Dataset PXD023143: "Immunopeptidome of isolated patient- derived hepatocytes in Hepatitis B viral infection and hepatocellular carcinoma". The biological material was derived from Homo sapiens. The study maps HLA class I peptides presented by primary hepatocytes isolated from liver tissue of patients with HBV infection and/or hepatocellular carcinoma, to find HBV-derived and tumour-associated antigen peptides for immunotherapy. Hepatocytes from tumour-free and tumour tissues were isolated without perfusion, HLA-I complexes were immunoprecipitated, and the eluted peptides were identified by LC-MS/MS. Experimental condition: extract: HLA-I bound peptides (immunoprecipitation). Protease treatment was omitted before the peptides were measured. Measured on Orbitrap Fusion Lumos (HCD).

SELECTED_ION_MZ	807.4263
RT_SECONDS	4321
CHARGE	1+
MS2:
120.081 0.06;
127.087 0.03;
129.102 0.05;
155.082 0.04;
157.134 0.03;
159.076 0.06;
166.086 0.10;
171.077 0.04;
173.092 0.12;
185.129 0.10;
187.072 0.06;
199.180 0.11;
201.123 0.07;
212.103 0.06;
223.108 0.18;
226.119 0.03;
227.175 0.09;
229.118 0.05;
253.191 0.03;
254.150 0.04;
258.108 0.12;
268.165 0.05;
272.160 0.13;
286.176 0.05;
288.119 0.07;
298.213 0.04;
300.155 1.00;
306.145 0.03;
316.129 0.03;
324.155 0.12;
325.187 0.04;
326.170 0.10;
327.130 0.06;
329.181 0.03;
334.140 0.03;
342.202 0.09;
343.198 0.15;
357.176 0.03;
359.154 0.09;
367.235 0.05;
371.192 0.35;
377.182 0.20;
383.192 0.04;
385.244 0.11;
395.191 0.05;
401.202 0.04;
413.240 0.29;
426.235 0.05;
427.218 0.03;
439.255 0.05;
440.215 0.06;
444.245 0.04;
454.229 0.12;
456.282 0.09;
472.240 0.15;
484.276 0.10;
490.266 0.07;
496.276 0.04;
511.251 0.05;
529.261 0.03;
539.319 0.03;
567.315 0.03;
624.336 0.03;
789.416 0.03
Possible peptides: {"ADIIATGF": "99%"}
Mods: none
Calculated monoisotopic mass: 806.4174 Da
Precursor mass error: +2.0 ppm
Cleavages seen: 6 of 7
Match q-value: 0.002
Organism: Homo sapiens
Assigned peaks: F immonium = 120.081, int(AT-H2O) = 155.082, int(IA-CO) = 157.134, a2 = 159.076, y1 = 166.086, int(AT) = 173.092, int(IA) = 185.129, b2 = 187.072, int(II-CO) = 199.180, int(DI-CO) = 201.123, y2 = 223.108, int(II) = 227.175, int(DI) = 229.118, int(IAT-H2O) = 268.165, a3 = 272.160, int(IAT) = 286.176, int(IIA) = 298.213, b3 = 300.155, y3-H2O = 306.145, y3 = 324.155, int(DII) = 342.202, int(IATG) = 343.198, y4-H2O = 377.182, a4 = 385.244, y4 = 395.191, b4 = 413.240, a5 = 456.282, b5 = 484.276, y5-H2O = 490.266, b6-H2O = 567.315, b7-H2O = 624.336, precursor-H2O = 789.416